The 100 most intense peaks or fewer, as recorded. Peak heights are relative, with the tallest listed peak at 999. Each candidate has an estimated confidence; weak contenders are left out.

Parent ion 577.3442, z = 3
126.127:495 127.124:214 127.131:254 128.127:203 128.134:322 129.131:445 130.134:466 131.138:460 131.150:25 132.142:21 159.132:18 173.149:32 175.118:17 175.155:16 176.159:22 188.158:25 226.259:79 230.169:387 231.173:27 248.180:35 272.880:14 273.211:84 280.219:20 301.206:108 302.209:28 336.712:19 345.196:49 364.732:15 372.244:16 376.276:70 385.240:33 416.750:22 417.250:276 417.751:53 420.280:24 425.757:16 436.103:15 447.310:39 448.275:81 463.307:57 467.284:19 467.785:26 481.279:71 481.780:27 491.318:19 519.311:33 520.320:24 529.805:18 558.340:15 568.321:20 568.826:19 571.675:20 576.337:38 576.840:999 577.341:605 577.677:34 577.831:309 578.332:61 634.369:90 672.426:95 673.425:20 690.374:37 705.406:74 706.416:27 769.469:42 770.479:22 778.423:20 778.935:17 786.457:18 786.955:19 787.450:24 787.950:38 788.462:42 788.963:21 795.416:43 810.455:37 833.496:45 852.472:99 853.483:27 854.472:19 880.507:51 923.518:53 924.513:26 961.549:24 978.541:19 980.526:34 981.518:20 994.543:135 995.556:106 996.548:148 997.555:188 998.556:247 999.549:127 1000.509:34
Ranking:
* [TMT6plex]-K[TMT6plex]MDQPPQAK[TMT6plex] (confidence 0.95)
Molecular formula: C68[13C]12H135N16[15N]3O20S; Calculated monoisotopic mass: 1729.0165 Da; Error: -3.3 ppm; Bond coverage: 5 of 8; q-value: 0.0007; Residues whose order the peaks leave open: K1-D3, P6-Q7
Peak identities: [(126.13, "reporter"), (127.12, "reporter"), (127.13, "reporter"), (128.13, "reporter"), (128.13, "reporter"), (129.13, "reporter"), (130.13, "reporter"), (131.14, "reporter"), (131.15, "reporter"), (132.14, "reporter isotope"), (230.17, "tag ion"), (231.17, "tag ion isotope"), (336.71, "y_4(2+)"), (376.28, "y_1"), (385.24, "y_5(2+)"), (417.25, "b_3(2+)"), (417.75, "b_3(2+) isotope"), (447.31, "y_2"), (481.28, "b_4(2+)"), (481.78, "b_4(2+) isotope"), (529.81, "b_5(2+)"), (558.34, "y_3-17"), (571.68, "precursor-17(3+)"), (577.34, "precursor(3+)"), (577.68, "precursor(3+) isotope"), (672.43, "y_4"), (673.43, "y_4 isotope"), (769.47, "y_5"), (833.50, "b_3"), (880.51, "y_6-17"), (961.55, "b_4"), (994.54, "y_7-18")]

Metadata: The sample originates from Homo sapiens. The protease here was trypsin. The peptide ions were fragmented by HCD; the mass spectrometer was Orbitrap Fusion.